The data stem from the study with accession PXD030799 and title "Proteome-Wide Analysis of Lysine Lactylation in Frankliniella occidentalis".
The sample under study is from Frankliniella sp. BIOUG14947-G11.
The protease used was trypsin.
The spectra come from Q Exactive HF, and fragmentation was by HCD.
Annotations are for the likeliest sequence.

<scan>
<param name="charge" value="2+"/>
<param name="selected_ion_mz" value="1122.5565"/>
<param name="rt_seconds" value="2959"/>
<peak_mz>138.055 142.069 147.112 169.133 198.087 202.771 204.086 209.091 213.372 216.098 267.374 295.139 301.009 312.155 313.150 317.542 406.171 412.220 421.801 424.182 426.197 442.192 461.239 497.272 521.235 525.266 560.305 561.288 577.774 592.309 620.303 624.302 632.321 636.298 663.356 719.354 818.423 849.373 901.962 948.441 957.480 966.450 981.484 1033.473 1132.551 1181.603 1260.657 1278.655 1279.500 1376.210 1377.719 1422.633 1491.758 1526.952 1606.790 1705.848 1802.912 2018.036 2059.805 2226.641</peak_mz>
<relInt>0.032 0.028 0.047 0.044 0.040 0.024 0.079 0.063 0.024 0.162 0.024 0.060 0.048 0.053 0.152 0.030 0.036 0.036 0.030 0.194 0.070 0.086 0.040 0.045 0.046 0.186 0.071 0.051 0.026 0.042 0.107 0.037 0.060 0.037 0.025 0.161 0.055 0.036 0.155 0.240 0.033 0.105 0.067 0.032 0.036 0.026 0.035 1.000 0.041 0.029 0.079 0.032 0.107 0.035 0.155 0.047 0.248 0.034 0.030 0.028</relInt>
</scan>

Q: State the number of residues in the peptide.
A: Residues: 20.

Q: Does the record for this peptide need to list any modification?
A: Yes, the peptide bears lactylation on K11.

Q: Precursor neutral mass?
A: A neutral mass of 2243.098 Da follows from (m/z − 1.00728) × 2.

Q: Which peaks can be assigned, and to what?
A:
y1 147.112
y5 561.288
y6 632.321
y7 719.354
y8 818.423
y9 981.484
y10 1181.603
y11 1278.655
y12 1377.719
y13 1491.758
y14 1606.790
y15 1705.848
y16 1802.912
y16²⁺ 901.962
b4 442.192
b9 966.450
y17-NH3²⁺ 957.480
b2-H2O 209.091
b4-H2O 424.182
b5-H2O 521.235
b6-H2O 620.303
b8-H2O 849.373
b9-H2O 948.441
int. SQ-H2O 198.087
int. SQ 216.098
int. PSQ-H2O 295.139
int. PVD 312.155
int. PSQ 313.150
int. SQPV 412.220
int. PVDN 426.197
int. PK[+72.0211]Y 461.239
int. PVDNV 525.266
int. VPK[+72.0211]Y 560.305

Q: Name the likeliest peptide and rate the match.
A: EPSQPVDNVPK[+72.0211]YVSAEDAVK - good, 90%

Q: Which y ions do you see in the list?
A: y1, y5, y6, y7, y8, y9, y10, y11, y12, y13, y14, y15 and y16.

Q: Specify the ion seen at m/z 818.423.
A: m/z 818.423, ion y8, the last 8 residues (VSAEDAVK), charge 1+.